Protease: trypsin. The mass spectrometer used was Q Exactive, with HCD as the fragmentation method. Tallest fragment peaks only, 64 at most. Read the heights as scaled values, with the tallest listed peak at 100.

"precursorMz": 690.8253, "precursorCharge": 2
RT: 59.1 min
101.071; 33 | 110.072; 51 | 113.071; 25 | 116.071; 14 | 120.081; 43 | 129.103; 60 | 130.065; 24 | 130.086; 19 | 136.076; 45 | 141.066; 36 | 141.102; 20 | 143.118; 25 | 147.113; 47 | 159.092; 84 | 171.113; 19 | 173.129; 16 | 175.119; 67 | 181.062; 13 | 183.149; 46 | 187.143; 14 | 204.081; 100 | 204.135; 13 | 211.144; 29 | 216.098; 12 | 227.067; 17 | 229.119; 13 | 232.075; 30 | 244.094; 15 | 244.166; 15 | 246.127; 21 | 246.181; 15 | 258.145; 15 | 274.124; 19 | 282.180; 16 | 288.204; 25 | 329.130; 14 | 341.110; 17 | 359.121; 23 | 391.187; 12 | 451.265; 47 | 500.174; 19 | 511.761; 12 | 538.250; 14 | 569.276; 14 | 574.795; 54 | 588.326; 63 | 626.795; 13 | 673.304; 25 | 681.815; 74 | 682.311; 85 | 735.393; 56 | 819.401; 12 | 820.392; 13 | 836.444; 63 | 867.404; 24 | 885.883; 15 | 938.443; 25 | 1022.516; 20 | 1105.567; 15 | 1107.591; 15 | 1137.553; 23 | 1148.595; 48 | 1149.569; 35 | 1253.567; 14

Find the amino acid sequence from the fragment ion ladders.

Precursor m/z 690.8253 at 2+ works out to 1379.636 Da neutral mass.

Reading the y ions from the C-terminus, with water plus a proton (19.018) as the start:
y1 175.119: +156.101 = R
y2 288.204: +113.085 = L/I
y3 451.265: +163.061 = Y
y4 588.326: +137.061 = H
y5 735.393: +147.067 = F
y6 836.444: +101.051 = T
y7 1022.516: +186.072 = W
y8 1137.553: +115.037 = D
Delta mass, final y ion to intact peptide (MH+): 243.09 = possibly D + Q, or E + N, or G + W (order not shown)

b ladder, starting at 1.007 for a proton, read from the N-terminus:
b2 244.094: +243.087 = possibly D + Q, or E + N, or G + W (order not shown)
b3 359.121: +115.027 = D

Combined: (243.087 Da)DWTFHYLR. These steps give only the mass of each gap. Mass does not tell L from I, so L stands for either.

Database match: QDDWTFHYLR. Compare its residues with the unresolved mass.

QD accounts for the 243.087 gap (calc. 243.086).
Its calculated mass is 1379.626 Da, and the precursor gives 1379.636.

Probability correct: 99%
Annotation:
101.071	a(1)
110.072	immonium H
120.081	immonium F
136.076	immonium Y
159.092	immonium W
175.119	y(1)
216.098	a(2)
227.067	b(2)-NH3
244.094	b(2)
288.204	y(2)
341.110	b(3)-H2O
359.121	b(3)
451.265	y(3)
511.761	y(7)++
569.276	y(8)++
588.326	y(4)
626.795	y(9)++
681.815	precursor-H2O++
682.311	precursor-NH3++
735.393	y(5)
836.444	y(6)
1022.516	y(7)
1137.553	y(8)